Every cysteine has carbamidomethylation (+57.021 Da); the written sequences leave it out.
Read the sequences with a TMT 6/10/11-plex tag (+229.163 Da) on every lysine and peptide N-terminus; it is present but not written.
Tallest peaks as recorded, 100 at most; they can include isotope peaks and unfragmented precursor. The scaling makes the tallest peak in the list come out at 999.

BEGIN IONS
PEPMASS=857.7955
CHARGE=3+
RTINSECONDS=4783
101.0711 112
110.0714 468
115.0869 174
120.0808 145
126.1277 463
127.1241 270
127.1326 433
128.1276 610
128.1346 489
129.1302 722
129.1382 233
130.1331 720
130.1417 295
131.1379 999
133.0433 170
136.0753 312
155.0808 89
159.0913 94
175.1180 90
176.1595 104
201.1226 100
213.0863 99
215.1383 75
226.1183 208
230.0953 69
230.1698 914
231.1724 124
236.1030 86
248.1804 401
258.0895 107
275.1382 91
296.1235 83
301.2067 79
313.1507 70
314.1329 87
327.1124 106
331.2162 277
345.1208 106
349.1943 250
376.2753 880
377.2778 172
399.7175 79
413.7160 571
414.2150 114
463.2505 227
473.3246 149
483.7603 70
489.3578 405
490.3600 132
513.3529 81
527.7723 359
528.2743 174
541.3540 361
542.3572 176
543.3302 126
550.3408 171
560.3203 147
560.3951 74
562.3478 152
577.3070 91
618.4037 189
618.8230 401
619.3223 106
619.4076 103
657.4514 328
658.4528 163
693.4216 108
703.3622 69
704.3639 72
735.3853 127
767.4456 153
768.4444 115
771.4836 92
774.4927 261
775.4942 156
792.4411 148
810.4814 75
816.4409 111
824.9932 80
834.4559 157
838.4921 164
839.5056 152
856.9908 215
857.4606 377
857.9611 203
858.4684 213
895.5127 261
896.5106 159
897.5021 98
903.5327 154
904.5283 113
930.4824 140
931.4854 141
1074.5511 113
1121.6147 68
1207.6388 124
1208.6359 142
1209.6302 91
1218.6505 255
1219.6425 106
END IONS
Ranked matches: {"SSGVHEVEVTVPDTITEWK": "99%"}
Molecular formula: C109[13C]8H185N25[15N]2O37
Mass error: +0.5 ppm
Share of listed intensity explained: 52%
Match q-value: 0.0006
Protein: Alpha-2-macroglobulin (A2M, Q7SIH1)
Protein positions: 750-768
Cleavage: one end was not made by the enzyme
Annotation:
- y(1), 376.28
- y(2), 562.35
- y(4), 792.44
- y(7), 1121.61
- y(8), 1218.65
- b(4), 560.32
- b(5)²⁺, 349.19
- b(6)²⁺, 413.72
- b(7)²⁺, 463.25
- b(8)²⁺, 527.77
- b(9)²⁺, 577.31
- b(10)-H2O²⁺, 618.82
- PDT-H2O internal, 296.12
- PDT internal, 314.13
- imm. H, 110.07
- imm. W, 159.09
- whole tag, 230.17
- reporter, 126.13
- reporter, 127.12
- reporter, 127.13
- reporter, 128.13
- reporter, 128.13
- reporter, 129.13
- reporter, 129.14
- reporter, 130.13
- reporter, 130.14
- reporter, 131.14
- whole tag iso1, 231.17
- y(1) iso1, 377.28
- b(6)²⁺ iso1, 414.22
- b(8)²⁺ iso1, 528.27
- b(10)-H2O²⁺ iso1, 619.32

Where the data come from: The specimen is from Bos taurus. Sample conditions: strain: Holstein; material: blood plasma. Digestion was done with trypsin. The mass spectrometer was Q Exactive Plus.